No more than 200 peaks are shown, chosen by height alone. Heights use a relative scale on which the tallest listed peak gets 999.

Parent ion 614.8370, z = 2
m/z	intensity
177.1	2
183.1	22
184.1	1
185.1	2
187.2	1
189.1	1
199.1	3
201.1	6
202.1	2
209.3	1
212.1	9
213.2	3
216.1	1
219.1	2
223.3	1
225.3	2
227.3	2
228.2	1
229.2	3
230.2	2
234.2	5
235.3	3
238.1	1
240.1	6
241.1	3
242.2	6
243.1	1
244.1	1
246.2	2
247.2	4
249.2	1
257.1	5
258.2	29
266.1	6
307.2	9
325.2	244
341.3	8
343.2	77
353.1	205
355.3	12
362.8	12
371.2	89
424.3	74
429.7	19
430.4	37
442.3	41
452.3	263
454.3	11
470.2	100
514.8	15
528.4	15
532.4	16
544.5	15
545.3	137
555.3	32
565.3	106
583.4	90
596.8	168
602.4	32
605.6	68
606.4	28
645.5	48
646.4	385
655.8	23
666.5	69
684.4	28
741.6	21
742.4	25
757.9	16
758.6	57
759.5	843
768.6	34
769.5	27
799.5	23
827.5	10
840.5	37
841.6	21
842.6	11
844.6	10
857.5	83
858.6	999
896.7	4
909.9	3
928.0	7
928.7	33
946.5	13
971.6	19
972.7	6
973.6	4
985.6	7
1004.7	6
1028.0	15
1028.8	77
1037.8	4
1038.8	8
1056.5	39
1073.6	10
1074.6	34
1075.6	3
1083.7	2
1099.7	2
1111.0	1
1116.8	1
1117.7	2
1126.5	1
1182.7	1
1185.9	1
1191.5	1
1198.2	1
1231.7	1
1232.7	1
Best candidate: EAGIVLTDFQK(+8)
Confidence: 0.99
Modified residues: a heavy SILAC label on K11
Elemental formula: C49[13C]6H89N11[15N]2O18
Explained intensity: 71%
Bond coverage: 8 of 10
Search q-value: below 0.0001
Protein's organism: Staphylococcus aureus
Observed mass: 1227.659 Da
Peak identities: y3 (430.4), y4 (545.3), y5 (646.4), y6 (759.5), y7 (858.6), y9 (1028.8), b3 (258.2), b4 (371.2), b5 (470.2), b6 (583.4), b7 (684.4), b8 (799.5), b10 (1074.6), y6-H2O (741.6), y6-NH3 (742.4), y7-H2O (840.5), b2-H2O (183.1), b4-H2O (353.1), b5-H2O (452.3), b6-H2O (565.3), b7-H2O (666.5), a5 (442.3), b10 isotope (1075.6)

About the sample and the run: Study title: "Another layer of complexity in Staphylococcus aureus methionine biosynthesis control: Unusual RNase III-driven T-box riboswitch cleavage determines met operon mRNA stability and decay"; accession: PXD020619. Sample source (organism): Staphylococcus aureus subsp. aureus str. Newman. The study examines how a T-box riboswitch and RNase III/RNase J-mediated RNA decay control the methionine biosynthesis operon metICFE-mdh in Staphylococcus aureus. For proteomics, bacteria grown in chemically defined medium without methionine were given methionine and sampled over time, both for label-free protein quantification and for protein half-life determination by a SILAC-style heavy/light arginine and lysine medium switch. The sample: strain: Newman; material: cells; medium: chemically defined medium without methionine; treatment: methionine addition after methionine deprivation; dose: 10 mM methionine. The protease here was trypsin. Low-resolution MS/MS; allow 0.5 m/z on fragment masses.